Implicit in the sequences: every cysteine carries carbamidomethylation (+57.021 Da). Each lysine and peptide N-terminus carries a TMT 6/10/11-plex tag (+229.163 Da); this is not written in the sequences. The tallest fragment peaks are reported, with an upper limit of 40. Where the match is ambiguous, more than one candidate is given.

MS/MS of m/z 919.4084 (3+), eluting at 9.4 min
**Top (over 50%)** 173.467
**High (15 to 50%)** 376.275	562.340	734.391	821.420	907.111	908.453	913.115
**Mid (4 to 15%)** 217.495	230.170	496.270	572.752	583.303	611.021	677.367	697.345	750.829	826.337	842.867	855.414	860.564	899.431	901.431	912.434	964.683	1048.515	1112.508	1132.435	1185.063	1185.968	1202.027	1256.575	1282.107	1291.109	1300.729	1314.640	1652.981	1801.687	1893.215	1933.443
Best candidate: EHSGGSAGTSGGGGGN[+0.9840]GSGM[+15.9949]SSGN[+0.9840]GEK (90%)
Mods: deamidation on N16, oxidation on M20 and deamidation on N24; Chemical formula: C100[13C]8H172N32[15N]2O48S; Calculated mass: 2755.1993 Da; Error: +1.5 ppm; Intensity explained: 42%; Bonds covered: 13 of 26; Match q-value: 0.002; Protein's organism: Chaetomium thermophilum; Order not shown by the fragments: E1-H2, S6-A7, T9-N16, G17-S18, G19-M20, G25-E26
Fragment matches: 230.170 intact tag | 376.275 y1 | 496.270 b2 | 562.340 y3 | 583.303 b3 | 677.367 y4 | 697.345 b5 | 734.391 y5 | 750.829 b16^2+ | 821.420 y6 | 855.414 b7 | 908.453 y7 | 912.434 b8 | 1048.515 y9-64 | 1112.508 y9

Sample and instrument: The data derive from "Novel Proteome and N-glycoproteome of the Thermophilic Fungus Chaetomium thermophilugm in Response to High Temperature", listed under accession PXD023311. The origin of the sample is Thermochaetoides thermophila. Recorded for this sample: strain: CGMCC 3.17990; material: mycelium; medium: CCM medium; time: 3 days growth; temperature: 30, 50 and 55 °C mixed in one TMT set; fraction: 4. Digest: trypsin. Setup: Q Exactive Plus, HCD.